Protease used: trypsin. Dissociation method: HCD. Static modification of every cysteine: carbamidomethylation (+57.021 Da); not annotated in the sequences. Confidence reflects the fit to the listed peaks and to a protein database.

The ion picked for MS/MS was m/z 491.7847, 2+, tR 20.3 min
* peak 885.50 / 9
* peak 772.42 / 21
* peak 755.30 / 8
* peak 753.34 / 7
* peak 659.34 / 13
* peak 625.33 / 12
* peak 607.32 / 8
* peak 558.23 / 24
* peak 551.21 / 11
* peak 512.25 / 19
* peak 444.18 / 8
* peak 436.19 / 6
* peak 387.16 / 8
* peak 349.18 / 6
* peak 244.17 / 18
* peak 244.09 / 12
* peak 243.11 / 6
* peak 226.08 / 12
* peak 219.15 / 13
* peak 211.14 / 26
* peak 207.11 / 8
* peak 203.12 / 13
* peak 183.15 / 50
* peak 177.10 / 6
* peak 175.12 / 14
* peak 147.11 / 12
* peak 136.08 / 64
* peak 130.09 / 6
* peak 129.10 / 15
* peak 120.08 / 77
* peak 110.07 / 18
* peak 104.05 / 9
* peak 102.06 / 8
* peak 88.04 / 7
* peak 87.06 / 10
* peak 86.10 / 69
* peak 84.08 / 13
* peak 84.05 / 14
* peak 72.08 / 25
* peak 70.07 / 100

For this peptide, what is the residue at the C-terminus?
Residue: lysine (K).

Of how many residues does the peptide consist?
Its length is 9 residues.

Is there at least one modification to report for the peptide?
The answer is no.

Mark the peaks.
147.11 y1+, 244.17 y2+, 659.34 y6+, 772.42 y7+, 885.50 y8+, 211.14 b2+, 129.10 y1-H2O+, 130.09 y1-NH3+, 183.15 a2+, 226.08 int(EN-H2O), 244.09 int(EN), 70.07 imm(P), 84.05 imm(E-H2O), 84.08 imm(K-NH3), 86.10 imm(L/I), 87.06 imm(N), 102.06 imm(E)

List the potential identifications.
PLLAENTPK (high)

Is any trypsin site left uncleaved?
None.